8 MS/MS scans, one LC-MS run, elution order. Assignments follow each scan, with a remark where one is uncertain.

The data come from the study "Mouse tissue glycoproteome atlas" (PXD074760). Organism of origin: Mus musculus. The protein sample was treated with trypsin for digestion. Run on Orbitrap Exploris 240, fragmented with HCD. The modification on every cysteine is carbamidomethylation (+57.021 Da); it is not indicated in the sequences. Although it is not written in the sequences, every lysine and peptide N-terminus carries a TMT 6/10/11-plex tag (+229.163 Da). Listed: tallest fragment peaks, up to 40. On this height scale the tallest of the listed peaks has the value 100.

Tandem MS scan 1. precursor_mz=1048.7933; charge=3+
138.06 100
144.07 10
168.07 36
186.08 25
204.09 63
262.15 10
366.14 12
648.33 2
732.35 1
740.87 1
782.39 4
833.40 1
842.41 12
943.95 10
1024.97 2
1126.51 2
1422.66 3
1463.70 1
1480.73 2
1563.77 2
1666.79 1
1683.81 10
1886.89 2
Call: SCINESAIDSR plus an N-glycan near 1664 Da; its composition is open
Posterior probability: 0.90
Peak assignments:
- 138.06: ox HexNAc fragment
- 204.09: ox HexNAc
- 168.07: ox HexNAc-2H2O
- 186.08: ox HexNAc-H2O
- 842.41: Y1++
- 366.14: ox HexHexNAc
- 1683.81: Y1+
- 144.07: ox HexNAc fragment
- 262.15: y2+
- 943.95: Y2++
- 1886.89: Y2+
- 1024.97: Y3++
- 648.33: y6+
- 1480.73: Y0+
- 833.40: b5+
- 740.87: Y0++

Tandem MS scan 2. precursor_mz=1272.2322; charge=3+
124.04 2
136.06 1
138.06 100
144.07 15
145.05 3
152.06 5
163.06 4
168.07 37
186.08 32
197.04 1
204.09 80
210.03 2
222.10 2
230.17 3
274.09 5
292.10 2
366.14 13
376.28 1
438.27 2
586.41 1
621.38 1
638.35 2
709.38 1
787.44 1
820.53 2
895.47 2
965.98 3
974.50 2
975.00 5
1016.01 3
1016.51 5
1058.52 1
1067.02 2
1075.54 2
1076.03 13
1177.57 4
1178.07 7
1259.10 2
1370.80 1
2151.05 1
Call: AHAEAWHLYNSTYR with an N-glycan of about 1867 Da, composition not settled
Posterior probability: 0.90
Peak assignments:
- 138.06: ox HexNAc fragment
- 204.09: ox HexNAc
- 168.07: ox HexNAc-2H2O
- 186.08: ox HexNAc-H2O
- 144.07: ox HexNAc fragment
- 1076.03: Y1++
- 366.14: ox HexHexNAc
- 1178.07: Y2++ iso1
- 975.00: Y0++ iso1
- 1177.57: Y2++
- 230.17: whole tag
- 974.50: Y0++
- 638.35: b4+
- 438.27: b2+
- 895.47: b6+
- 709.38: b5+
- 2151.05: Y1+

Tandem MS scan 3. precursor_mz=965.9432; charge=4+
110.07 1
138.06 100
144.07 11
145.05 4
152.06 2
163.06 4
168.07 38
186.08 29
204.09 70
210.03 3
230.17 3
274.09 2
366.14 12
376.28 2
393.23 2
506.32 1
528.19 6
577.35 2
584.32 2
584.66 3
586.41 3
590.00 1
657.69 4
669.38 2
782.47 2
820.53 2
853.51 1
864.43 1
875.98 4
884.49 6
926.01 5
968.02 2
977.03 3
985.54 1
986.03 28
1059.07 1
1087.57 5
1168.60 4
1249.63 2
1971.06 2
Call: YLYLASN[Glycan:HexNAc4Hex7Fuc1]HSNK
Posterior probability: 0.90
Precursor error: +6.8 ppm
Protein: Amine oxidase [copper-containing] 3 (Aoc3, O70423)
Species: Mus musculus
Residues the ladder does not order: S6-H8, S9-N10
Peak assignments:
- 138.06: ox HexNAc fragment
- 204.09: ox HexNAc
- 168.07: ox HexNAc-2H2O
- 186.08: ox HexNAc-H2O
- 986.03: Y1++
- 366.14: ox HexHexNAc
- 144.07: ox HexNAc fragment
- 884.49: Y0++
- 528.19: ox Hex2HexNAc
- 1087.57: Y2++
- 1168.60: Y3++
- 657.69: Y1+++
- 230.17: whole tag
- 1249.63: Y4++
- 1971.06: Y1+
- 577.35: y3+
- 376.28: y1+
- 782.47: b4+
- 669.38: b3+
- 393.23: b1+
- 853.51: b5+
- 590.00: Y0+++
- 506.32: b2+
- 1059.07: Y1+Fuc++
- 110.07: immonium H

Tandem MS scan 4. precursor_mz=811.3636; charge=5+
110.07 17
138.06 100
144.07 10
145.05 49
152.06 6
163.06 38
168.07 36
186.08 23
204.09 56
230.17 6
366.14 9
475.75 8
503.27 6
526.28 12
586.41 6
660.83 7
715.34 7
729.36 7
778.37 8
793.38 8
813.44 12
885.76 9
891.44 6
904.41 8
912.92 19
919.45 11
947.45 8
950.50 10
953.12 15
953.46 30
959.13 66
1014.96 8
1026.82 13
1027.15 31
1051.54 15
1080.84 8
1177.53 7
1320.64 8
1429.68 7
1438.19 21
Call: FTFTSHTPGDHQICLHSN[Glycan:HexNAc2Hex6]STR picked at isotope +2
Posterior probability: 0.90
Protein: Transmembrane emp24 domain-containing protein 4 (Tmed4, Q8R1V4)
Species: Mus musculus
Residues the ladder does not order: F1-S5, P8-D10, I13-R21
Peak assignments:
- 138.06: ox HexNAc fragment
- 959.13: Y1+++
- 204.09: ox HexNAc
- 168.07: ox HexNAc-2H2O
- 1027.15: Y2+++ iso1
- 186.08: ox HexNAc-H2O
- 1438.19: Y1++
- 110.07: immonium H
- 1051.54: b7+
- 1026.82: Y2+++
- 813.44: b5+
- 526.28: b7++
- 950.50: b6+
- 144.07: ox HexNAc fragment
- 366.14: ox HexHexNAc
- 1320.64: b10+
- 793.38: b12++
- 475.75: b6++
- 1080.84: Y3+++
- 660.83: b10++
- 729.36: b11++
- 891.44: Y0+++
- 230.17: whole tag

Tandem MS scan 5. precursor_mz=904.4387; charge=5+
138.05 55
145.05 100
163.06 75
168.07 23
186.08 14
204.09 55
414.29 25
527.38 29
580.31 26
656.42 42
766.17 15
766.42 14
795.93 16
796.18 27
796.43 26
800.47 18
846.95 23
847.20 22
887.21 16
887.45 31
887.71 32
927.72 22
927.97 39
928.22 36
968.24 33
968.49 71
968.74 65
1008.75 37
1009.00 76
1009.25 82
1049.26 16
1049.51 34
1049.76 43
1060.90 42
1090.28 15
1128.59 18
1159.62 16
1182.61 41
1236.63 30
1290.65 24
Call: AILESGSSNAPWAVKHPEEARNR, glycosylated (about 1541 Da of glycan, composition uncertain)
Posterior probability: 0.90
Peak assignments:
- 968.49: Y5++++ iso1
- 968.74: Y5++++ iso2
- 138.05: ox HexNAc fragment
- 204.09: ox HexNAc
- 656.42: b4+
- 1060.90: Y1+++
- 1182.61: Y3+++
- 927.97: Y4++++ iso1
- 928.22: Y4++++ iso2
- 968.24: Y5++++
- 887.71: Y3++++ iso2
- 887.45: Y3++++ iso1
- 1236.63: Y4+++
- 527.38: b3+
- 796.18: Y1++++ iso1
- 796.43: Y1++++ iso2
- 414.29: b2+
- 1290.65: Y5+++
- 168.07: ox HexNAc-2H2O
- 927.72: Y4++++
- 1128.59: Y2+++
- 800.47: b6+
- 887.21: Y3++++
- 795.93: Y1++++
- 1159.62: b10+
- 186.08: ox HexNAc-H2O

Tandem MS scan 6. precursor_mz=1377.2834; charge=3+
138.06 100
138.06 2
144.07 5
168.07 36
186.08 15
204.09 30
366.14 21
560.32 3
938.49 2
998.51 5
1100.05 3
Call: no peptide assigned

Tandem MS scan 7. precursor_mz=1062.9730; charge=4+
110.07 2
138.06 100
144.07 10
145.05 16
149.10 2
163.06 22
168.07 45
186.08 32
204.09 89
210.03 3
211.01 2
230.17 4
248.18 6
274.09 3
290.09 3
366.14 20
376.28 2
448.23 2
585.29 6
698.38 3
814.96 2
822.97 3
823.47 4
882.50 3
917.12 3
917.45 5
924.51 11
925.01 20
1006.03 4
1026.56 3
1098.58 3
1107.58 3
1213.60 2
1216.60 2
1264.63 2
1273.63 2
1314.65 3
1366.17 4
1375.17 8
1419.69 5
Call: TVANLSGCEATDSEALIHCLR, glycosylated (about 1703 Da of glycan, composition uncertain)
Posterior probability: 0.90
Peak assignments:
- 138.06: ox HexNAc fragment
- 204.09: ox HexNAc
- 168.07: ox HexNAc-2H2O
- 186.08: ox HexNAc-H2O
- 366.14: ox HexHexNAc
- 144.07: ox HexNAc fragment
- 1375.17: Y1++
- 585.29: y4+
- 917.45: Y1+++ iso1
- 230.17: whole tag
- 1098.58: y9+
- 698.38: y5+
- 882.50: y7+
- 1314.65: y11+
- 917.12: Y1+++
- 1273.63: Y0++
- 110.07: immonium H
- 448.23: y3+
- 1213.60: y10+

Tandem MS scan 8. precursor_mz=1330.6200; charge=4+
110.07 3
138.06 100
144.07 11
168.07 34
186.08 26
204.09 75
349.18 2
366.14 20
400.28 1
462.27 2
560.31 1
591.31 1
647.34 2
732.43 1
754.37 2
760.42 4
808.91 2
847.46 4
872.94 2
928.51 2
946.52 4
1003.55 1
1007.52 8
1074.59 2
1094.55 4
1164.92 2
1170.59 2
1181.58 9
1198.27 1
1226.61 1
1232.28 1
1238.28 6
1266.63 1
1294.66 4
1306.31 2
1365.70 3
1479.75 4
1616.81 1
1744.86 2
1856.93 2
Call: none found